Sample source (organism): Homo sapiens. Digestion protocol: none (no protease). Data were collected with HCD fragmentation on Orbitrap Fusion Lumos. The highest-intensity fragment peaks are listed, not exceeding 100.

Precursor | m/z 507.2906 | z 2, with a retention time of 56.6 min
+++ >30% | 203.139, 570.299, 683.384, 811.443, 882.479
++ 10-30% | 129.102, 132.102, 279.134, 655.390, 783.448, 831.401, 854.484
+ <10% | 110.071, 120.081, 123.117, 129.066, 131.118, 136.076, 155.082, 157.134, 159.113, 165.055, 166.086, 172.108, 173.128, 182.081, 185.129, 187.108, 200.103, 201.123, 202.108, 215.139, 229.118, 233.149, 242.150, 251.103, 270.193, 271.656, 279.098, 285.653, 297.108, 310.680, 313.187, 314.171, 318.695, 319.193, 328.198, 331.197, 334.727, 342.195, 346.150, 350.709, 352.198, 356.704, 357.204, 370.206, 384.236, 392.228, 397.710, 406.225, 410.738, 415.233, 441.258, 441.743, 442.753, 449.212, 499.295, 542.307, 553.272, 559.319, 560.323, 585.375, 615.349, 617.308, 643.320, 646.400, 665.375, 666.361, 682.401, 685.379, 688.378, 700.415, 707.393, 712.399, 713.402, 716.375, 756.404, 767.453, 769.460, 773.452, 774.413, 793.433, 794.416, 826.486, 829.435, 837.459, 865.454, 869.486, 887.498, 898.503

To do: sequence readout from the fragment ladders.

The precursor appears at m/z 507.2906 with charge 2+; its neutral mass is 1012.567 Da.

Start at 19.018 (water plus a proton) and follow the y series from the C-terminus:
y1 132.102: +113.084 = L/I
y2 203.139: +71.037 = A
y3 331.197: +128.058 = Q
Mass difference, last y ion to MH+: 682.38 = a gap of unknown composition

Start at 1.007 (a proton) and follow the b series from the N-terminus:
b2 270.193: +269.186 = possibly L/I + R (order not shown)
b3 384.236: +114.043 = N
b4 441.258: +57.022 = G
b5 570.299: +129.041 = E
b6 683.384: +113.085 = L/I
b7 811.443: +128.059 = Q
b8 882.479: +71.036 = A
Interval from the last b ion to the full peptide (MH+ less H2O): 113.08 = L/I

Together the steps give <269.186>NGELQAL, with each open stretch written as its mass. Any L could be I.

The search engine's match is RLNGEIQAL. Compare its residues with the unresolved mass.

RL accounts for the 269.186 gap (calc. 269.185).
Whole peptide: calculated 1012.567 Da, measured 1012.567.

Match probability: 99%
Assignments:
* 132.10 = y1
* 203.14 = y2
* 331.20 = y3
* 270.19 = b2
* 384.24 = b3
* 441.26 = b4
* 570.30 = b5
* 285.65 = b5^2
* 683.38 = b6
* 342.20 = b6^2
* 811.44 = b7
* 406.23 = b7^2
* 882.48 = b8
* 441.74 = b8^2
* 185.13 = y2-H2O
* 313.19 = y3-H2O
* 314.17 = y3-NH3
* 553.27 = b5-NH3
* 665.38 = b6-H2O
* 666.36 = b6-NH3
* 793.43 = b7-H2O
* 794.42 = b7-NH3
* 397.71 = b7-NH3^2
* 865.45 = b8-NH3
* 542.31 = a5
* 655.39 = a6
* 783.45 = a7
* 854.48 = a8
* 172.11 = internal QA-CO
* 200.10 = internal QA
* 242.15 = internal IQ